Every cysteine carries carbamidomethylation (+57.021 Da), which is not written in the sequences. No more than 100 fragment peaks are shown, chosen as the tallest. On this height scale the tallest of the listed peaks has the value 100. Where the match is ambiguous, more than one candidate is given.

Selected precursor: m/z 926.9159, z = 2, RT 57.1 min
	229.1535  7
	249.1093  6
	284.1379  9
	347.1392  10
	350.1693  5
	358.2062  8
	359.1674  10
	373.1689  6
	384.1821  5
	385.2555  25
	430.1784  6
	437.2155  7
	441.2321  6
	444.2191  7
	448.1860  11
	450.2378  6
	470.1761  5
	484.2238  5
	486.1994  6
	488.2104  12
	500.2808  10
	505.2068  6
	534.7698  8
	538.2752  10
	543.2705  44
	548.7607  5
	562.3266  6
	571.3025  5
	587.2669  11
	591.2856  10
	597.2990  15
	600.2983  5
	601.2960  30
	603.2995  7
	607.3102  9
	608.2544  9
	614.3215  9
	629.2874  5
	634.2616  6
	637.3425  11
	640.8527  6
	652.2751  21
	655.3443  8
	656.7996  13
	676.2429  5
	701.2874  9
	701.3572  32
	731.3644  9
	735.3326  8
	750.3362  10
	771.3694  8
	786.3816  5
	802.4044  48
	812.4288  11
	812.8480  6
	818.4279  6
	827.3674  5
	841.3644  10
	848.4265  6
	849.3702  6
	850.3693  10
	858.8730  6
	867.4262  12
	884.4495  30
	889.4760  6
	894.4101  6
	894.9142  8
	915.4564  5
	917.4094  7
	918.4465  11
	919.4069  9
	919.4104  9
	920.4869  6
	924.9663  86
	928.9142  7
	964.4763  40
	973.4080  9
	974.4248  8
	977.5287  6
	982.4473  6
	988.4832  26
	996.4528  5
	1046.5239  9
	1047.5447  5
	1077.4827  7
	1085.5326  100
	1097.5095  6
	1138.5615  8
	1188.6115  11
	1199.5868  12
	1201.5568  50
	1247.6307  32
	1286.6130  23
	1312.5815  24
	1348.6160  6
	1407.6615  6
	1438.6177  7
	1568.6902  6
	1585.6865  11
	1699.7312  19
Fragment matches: 229.15 [y2] | 1201.56 [y10] | 1348.62 [y11] | 347.14 [b3] | 448.19 [b4] | 505.21 [b5] | 652.28 [b6] | 812.85 [b14(2+)] | 430.18 [b4-H2O] | 634.26 [b6-H2O] | 894.91 [precursor-CH4SO(2+)]
Proposed peptides:
1) M(ox)AQTGFPSM(ox)DLEHFPI, 90%
Elemental formula: C82H121N19O26S2
Monoisotopic mass: 1851.8172 Da
Precursor error: +0.0 ppm
Explained intensity: 11%
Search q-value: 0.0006
Stretches of unproven order: M1-Q3, P7-F14, P15-I16

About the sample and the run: The specimen is from Arabidopsis thaliana. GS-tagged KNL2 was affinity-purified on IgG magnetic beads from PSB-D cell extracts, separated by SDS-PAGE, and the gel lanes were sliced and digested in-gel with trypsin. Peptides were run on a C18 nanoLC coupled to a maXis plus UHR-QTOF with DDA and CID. Sample details: extract: IgG bead affinity purification, in-gel tryptic digest. The peptides come from proteins digested with trypsin. Instrument: maXis.